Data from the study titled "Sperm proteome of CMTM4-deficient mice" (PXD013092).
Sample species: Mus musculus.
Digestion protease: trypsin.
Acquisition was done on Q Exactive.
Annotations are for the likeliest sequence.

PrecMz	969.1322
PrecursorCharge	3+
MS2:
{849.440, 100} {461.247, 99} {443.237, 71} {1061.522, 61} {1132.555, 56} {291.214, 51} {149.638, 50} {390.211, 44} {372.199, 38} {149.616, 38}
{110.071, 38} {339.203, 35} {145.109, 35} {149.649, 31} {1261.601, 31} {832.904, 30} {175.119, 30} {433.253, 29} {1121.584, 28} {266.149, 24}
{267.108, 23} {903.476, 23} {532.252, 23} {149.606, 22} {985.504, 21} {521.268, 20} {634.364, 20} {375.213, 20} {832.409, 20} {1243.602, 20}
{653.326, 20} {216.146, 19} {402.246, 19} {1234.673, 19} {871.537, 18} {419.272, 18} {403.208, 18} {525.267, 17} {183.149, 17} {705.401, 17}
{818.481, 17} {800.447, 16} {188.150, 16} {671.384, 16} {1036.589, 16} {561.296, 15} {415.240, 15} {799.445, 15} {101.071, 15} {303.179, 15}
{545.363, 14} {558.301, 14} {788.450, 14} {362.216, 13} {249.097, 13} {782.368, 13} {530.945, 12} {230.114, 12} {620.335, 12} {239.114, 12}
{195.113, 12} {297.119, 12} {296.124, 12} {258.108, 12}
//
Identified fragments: 175.12: y(1) +R, 521.27: y(5), 620.34: y(6) +V, 849.44: y(8) +TQ, 1061.52: y(10) +PD, 1132.56: y(11) +A, 1261.60: y(12) +E, 832.41: y(16)^2, 216.15: b(1) +[+144.1021]-A, 303.18: b(2) +S, 390.21: b(3) +S, 461.25: b(4) +A, 558.30: b(5) +P, 671.38: b(6) +L, 799.45: b(7) +Q, 985.50: b(9) +GE, 1243.60: b(23)^2, 372.20: b(3)-18, 443.24: b(4)-18, 188.15: a(1), 362.22: a(3), 433.25: a(4), 195.11: internal PP, 230.11: internal TQ, 239.11: internal HE-28, 249.10: internal HE-18, 258.11: internal EQ, 266.15: internal PPA, 267.11: internal HE, 339.20: internal PLQ, 403.21: internal PPAH, 525.27: internal PLQGE, 532.25: internal PPAHE, 653.33: internal PLQGEQ, 101.07: Imm-Q, 110.07: Imm-H, 145.11: intact tag, 832.90: y(16)^2 13C
Proposed peptides:
1) [+144.1021]-ASSAPLQGEQEPPAHEAPDTQVTSASR | high
PTMs: an iTRAQ 4-plex tag on the N-terminus | Molecular formula: C118[13C]3H193N36[15N]O46 | Calculated monoisotopic mass: 2904.3971 Da | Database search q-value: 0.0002 | From protein: Calcium-binding tyrosine phosphorylation-regulated protein (Cabyr, Q9D424) | Order not fixed by the main ion series: G8-E9, Q10-E11, P12-H15, P18-D19, T20-Q21, S24-S26